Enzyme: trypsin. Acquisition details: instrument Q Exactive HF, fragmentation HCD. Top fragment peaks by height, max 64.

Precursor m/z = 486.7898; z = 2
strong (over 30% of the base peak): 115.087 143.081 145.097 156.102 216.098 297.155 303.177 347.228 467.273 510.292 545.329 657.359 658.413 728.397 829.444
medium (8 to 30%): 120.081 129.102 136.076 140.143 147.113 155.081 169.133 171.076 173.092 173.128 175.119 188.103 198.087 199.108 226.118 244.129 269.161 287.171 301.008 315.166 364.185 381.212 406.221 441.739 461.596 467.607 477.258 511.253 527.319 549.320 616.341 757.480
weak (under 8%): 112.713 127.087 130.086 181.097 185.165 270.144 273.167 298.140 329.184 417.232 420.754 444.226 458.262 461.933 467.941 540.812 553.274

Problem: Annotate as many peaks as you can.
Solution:
y1-H2O 129.10
y1-NH3 130.09
y1 147.11
a2 188.10
b2-H2O 198.09
b2 216.10
y4^2 273.17
a3 287.17
b3-H2O 297.16
b3-NH3 298.14
b3 315.17
y2 347.23
y4-H2O 527.32
y4 545.33
y5 658.41
y6 757.48

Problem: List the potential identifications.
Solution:
- NTVIPTK[Lactyl]K	0.90

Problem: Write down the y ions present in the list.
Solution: y1, y2, y4, y5 and y6.

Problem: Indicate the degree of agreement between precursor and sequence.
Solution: The calculated m/z comes out at 486.7898, for an error of -0.1 ppm.

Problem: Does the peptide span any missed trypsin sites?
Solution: There are none.

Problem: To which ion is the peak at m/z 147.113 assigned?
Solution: The ion at m/z 147.113 is y1, corresponding to the last residue (K), charge 1+.